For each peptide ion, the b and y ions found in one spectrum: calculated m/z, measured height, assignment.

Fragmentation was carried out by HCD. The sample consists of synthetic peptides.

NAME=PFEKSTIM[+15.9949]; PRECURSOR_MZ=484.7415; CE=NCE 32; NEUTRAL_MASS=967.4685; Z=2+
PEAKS
• 871.423,340 = y(7)
• 803.430,70 = b(7)
• 724.355,240 = y(6)
• 690.346,80 = b(6)
• 595.312,100 = y(5)
• 589.298,40 = b(5)
• 502.266,100 = b(4)
• 467.217,60 = y(4)
• 380.185,20 = y(3)
• 374.171,130 = b(3)
• 345.676,30 = b(6)++
• 279.137,100 = y(2)
• 245.128,170 = b(2)
• 166.053,999 = y(1)

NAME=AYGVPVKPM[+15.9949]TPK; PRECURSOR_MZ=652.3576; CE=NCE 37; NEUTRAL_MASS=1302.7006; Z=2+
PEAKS
• 1069.607,40 = y(10)
• 913.518,480 = y(8)
• 816.465,50 = y(7)
• 717.396,160 = y(6)
• 589.301,480 = y(5)
• 492.249,10 = y(4)
• 457.262,210 = y(8)++
• 391.198,20 = b(4)
• 359.202,40 = y(6)++
• 345.213,50 = y(3)
• 292.129,999 = b(3)
• 244.166,130 = y(2)
• 235.108,539 = b(2)
• 147.113,30 = y(1)

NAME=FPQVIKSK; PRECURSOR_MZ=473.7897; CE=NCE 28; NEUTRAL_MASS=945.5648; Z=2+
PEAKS
• 799.504,100 = y(7)
• 713.434,10 = b(6)
• 702.451,200 = y(6)
• 585.340,20 = b(5)
• 574.392,150 = y(5)
• 475.324,90 = y(4)
• 472.255,40 = b(4)
• 400.255,999 = y(7)++
• 373.187,40 = b(3)
• 362.240,50 = y(3)
• 351.729,30 = y(6)++
• 245.128,80 = b(2)
• 234.145,50 = y(2)
• 147.113,60 = y(1)

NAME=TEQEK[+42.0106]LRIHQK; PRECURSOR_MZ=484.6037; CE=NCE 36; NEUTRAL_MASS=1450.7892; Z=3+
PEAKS
• 1093.648,500 = y(8)
• 964.605,460 = y(7)
• 794.500,390 = y(6)
• 681.415,200 = y(5)
• 675.878,320 = y(10)++
• 611.357,779 = y(9)++
• 547.327,569 = y(8)++
• 482.806,440 = y(7)++
• 412.230,180 = y(3)
• 275.171,450 = y(2)
• 231.098,999 = b(2)
• 147.113,579 = y(1)

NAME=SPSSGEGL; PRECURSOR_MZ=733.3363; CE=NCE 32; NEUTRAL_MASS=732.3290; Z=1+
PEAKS
• 646.304,649 = y(7)
• 602.242,300 = b(7)
• 545.220,999 = b(6)
• 462.219,360 = y(5)
• 416.178,390 = b(5)
• 375.187,90 = y(4)
• 359.156,390 = b(4)
• 318.166,100 = y(3)
• 272.124,440 = b(3)
• 189.123,210 = y(2)
• 185.092,869 = b(2)
• 132.102,100 = y(1)